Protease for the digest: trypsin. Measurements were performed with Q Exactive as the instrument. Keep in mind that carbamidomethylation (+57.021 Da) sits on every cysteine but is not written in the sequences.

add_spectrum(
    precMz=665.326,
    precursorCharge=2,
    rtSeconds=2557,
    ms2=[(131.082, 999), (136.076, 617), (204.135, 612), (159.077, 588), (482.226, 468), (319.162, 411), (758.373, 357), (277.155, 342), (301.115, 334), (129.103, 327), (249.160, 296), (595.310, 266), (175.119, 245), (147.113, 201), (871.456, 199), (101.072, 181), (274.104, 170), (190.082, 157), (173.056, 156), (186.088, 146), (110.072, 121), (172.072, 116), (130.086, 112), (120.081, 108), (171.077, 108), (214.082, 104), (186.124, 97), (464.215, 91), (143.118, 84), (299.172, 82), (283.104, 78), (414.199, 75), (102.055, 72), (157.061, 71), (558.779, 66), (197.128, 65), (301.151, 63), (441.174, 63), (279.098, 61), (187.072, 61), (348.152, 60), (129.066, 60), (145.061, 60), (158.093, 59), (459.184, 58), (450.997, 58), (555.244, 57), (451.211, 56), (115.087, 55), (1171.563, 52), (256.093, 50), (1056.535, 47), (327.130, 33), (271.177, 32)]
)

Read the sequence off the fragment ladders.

Precursor neutral mass is 1328.637 Da (m/z 665.326, charge state 2+).

Take water plus a proton (19.018) as the start and read the y series from the C-terminus:
y1 147.113: +128.095 = K
y2 204.135: +57.022 = G
y3 319.162: +115.027 = D
y4 482.226: +163.064 = Y
y5 595.310: +113.084 = L/I
y6 758.373: +163.063 = Y
y7 871.456: +113.083 = L/I
y9 1056.535: +185.079 = possibly A + N, or G + Q
y10 1171.563: +115.028 = D
Remainder from the last y ion to MH+: 158.08 = possibly A + S, or G + T

b ladder, starting at 1.007 for a proton, read from the N-terminus:
b2 159.077: +158.070 = possibly A + S, or G + T
b3 274.104: +115.027 = D
b5 459.184: +185.080 = possibly A + N, or G + Q

Result: (158.070 Da)D(185.080 Da)LYLYDGK, incomplete where a mass is shown. Each L may be isoleucine.

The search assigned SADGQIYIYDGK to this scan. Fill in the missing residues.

SA weighs 158.069, for the gap of 158.070.
GQ weighs 185.080, for the gap of 185.080.
The whole peptide comes to 1328.625 Da, against 1328.637 measured.

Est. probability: 99%
Labelled peaks: 131.082 is a2, 136.076 is imm(Y), 204.135 is y2, 159.077 is b2, 482.226 is y4, 319.162 is y3, 758.373 is y6, 277.155 is int(IY), 301.115 is int(DGQ), 129.103 is y1-H2O, 249.160 is int(IY-CO), 595.310 is y5, 147.113 is y1, 871.456 is y7, 101.072 is imm(Q), 274.104 is b3, 173.056 is int(DG), 186.088 is int(GQ), 130.086 is y1-NH3, 186.124 is y2-H2O, 464.215 is y4-H2O, 299.172 is int(GQI), 414.199 is int(DGQI), 301.151 is y3-H2O, 441.174 is b5-H2O, 279.098 is int(YD), 187.072 is int(AD), 145.061 is int(DG-CO), 158.093 is int(GQ-CO), 459.184 is b5, 555.244 is b6-NH3, 1171.563 is y10, 256.093 is b3-H2O, 1056.535 is y9